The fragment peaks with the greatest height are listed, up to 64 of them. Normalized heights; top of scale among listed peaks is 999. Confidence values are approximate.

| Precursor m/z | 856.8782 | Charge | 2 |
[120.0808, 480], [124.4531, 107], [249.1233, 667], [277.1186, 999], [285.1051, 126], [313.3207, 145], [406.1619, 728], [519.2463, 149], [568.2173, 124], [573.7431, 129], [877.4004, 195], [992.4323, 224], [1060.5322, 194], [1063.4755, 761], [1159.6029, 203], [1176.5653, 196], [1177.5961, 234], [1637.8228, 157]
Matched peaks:
120.0808,immonium F
249.1233,a2
277.1186,b2
406.1619,b3
519.2463,y4
877.4004,y7
992.4323,y8
1063.4755,y9
1176.5653,y10
Peptide: FEEMLADMNLNEEK (confidence 0.99)
Elemental formula: C72H113N17O27S2
Calculated mass: 1711.7433 Da
Bond coverage: 7 of 13
Order taken from the database: F1-E2, M8-L10, N11-K14

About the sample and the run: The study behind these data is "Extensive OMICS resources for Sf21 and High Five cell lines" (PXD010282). The study's record names Spodoptera frugiperda and Trichoplusia ni. Conditions of this sample: strain: High Five; material: cells; extract: tryptic peptides, high pH reversed-phase prefractionated; method: MaxQuant Andromeda peak list, HCD FTMS. Cleavage enzyme: trypsin. Note that fragments of known charge are reported as if singly charged.